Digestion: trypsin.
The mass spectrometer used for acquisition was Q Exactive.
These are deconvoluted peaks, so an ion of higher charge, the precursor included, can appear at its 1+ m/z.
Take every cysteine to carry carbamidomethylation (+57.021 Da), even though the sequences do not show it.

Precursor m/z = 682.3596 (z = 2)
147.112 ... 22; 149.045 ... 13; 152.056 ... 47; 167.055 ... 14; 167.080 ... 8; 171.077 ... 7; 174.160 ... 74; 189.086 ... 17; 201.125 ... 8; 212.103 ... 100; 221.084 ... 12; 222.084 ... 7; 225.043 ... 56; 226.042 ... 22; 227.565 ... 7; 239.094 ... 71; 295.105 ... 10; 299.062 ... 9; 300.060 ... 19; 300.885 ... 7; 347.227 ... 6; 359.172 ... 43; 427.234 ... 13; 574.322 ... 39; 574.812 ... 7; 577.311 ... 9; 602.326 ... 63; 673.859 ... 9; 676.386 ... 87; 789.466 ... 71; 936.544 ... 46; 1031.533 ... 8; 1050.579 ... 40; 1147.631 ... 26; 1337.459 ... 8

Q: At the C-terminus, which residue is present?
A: Lysine, written K.

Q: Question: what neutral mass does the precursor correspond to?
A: (m/z − 1.00728) × 2 = 1362.705 Da.

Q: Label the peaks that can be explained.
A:
y6 676.386
y7 789.466
y8 936.544
int. PNF 359.172
y9 1050.579
y10^2 574.322
y10 1147.631
y1 147.112
a2 189.086
y5 577.311
y3 347.227

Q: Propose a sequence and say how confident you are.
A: TDPNFIVTETVK (near certain)

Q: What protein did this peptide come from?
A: DUF4806 domain-containing protein (C28C12.12, Q95QT5), residues 333 to 344.

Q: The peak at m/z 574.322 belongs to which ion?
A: m/z 574.322 corresponds to y10^2, i.e. the last 10 residues (PNFIVTETVK), charge 2+.